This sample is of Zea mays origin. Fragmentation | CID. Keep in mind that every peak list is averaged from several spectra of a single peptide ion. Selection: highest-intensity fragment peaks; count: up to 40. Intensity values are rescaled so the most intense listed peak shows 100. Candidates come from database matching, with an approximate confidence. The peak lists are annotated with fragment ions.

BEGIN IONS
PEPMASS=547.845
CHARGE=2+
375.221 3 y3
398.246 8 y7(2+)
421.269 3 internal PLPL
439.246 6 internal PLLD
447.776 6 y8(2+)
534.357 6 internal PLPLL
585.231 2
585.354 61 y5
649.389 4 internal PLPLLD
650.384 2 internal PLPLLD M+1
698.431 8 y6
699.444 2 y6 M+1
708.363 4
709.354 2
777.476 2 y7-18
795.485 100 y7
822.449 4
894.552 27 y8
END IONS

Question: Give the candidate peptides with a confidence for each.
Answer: TVVPLPLLDK
Match confidence: very high

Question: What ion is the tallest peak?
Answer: Identity of m/z 795.485: y7 - the last 7 residues (PLPLLDK), charge 1+.

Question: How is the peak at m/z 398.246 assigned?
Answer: m/z 398.246 represents y7(2+), namely the last 7 residues (PLPLLDK), charge 2+.

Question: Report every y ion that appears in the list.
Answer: y3, y5, y6, y7 and y8.